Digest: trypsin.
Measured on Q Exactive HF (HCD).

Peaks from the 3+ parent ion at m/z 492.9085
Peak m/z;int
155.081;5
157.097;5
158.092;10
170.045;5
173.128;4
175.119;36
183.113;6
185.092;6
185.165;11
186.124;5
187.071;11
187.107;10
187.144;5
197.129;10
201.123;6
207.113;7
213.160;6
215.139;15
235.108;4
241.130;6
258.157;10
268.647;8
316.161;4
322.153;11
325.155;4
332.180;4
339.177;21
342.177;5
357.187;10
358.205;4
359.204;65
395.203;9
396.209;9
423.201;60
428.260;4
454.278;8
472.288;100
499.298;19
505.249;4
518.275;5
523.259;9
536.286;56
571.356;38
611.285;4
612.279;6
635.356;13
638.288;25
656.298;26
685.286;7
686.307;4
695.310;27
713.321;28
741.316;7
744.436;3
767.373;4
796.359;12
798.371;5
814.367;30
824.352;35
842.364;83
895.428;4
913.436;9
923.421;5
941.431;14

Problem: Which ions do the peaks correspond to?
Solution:
ion	m/z
y1	175.119
y2	322.153
y3	423.201
y4	536.286
y4^2	268.647
y5	635.356
b3	357.187
b6	656.298
b7	713.321
b8	842.364
b9	941.431
y1-NH3	158.092
y2-CH4SO	258.157
y3-CH4SO	359.204
y4-CH4SO	472.288
y4-H2O	518.275
y5-CH4SO	571.356
b3-H2O	339.177
b5-H2O	523.259
b6-H2O	638.288
b7-H2O	695.310
b8-H2O	824.352
b9-H2O	923.421
a8	814.367
a9	913.436
int. PS-CO	157.097
int. PS	185.092
int. VL-CO	185.165
int. GE	187.071
int. LT-CO	187.144
int. LT-H2O	197.129
int. VL	213.160
int. LT	215.139

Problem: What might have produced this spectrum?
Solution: EARPSDGEVLTM[+15.9949]R
How sure: 99%

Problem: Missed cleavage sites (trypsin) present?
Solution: No missed sites.